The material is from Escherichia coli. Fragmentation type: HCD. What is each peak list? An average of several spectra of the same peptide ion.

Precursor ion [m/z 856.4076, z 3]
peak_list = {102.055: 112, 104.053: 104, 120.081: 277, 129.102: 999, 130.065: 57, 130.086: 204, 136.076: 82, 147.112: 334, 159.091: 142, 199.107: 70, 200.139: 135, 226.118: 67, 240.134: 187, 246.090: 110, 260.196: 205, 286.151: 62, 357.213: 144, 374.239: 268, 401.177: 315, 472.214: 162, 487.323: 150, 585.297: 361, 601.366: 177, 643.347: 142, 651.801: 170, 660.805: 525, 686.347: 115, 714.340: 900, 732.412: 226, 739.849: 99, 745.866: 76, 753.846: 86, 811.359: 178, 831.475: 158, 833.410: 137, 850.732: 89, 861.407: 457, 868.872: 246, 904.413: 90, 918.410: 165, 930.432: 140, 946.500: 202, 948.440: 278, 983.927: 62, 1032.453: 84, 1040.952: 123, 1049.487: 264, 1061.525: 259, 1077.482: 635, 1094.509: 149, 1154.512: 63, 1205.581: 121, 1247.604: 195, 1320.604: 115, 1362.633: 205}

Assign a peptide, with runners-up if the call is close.
REDALEFSEKDWDDVMNLNIK [high, 99%]

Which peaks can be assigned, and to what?
102.055	imm E
104.053	imm M
120.081	imm F
129.102	y1-H2O
130.086	y1-NH3
147.112	y1
159.091	imm W
246.090	int MN
260.196	y2
286.151	b2
357.213	y3-NH3
374.239	y3
401.177	b3
472.214	b4
487.323	y4
585.297	b5
601.366	y5
651.801	b11-H2O^2
660.805	b11^2
686.347	a6
714.340	b6
732.412	y6
745.866	y12^2
753.846	b12^2
811.359	b13^2
831.475	y7
833.410	a7
850.732	p-NH3^3
861.407	b7
868.872	b14^2
918.410	b15^2
930.432	b8-H2O
946.500	y8
948.440	b8
983.927	b16^2
1040.952	b17^2
1049.487	a9
1061.525	y9
1077.482	b9
1154.512	b19^2
1205.581	b10
1247.604	y10
1320.604	b11
1362.633	y11

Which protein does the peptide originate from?
2-dehydro-3-deoxy-D-gluconate 5-dehydrogenase (kduD, P37769), residues 98 to 118.

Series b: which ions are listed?
b2, b3, b4, b5, b6, b7, b8, b9, b10, b11, b12, b13, b14, b15, b16, b17 and b19.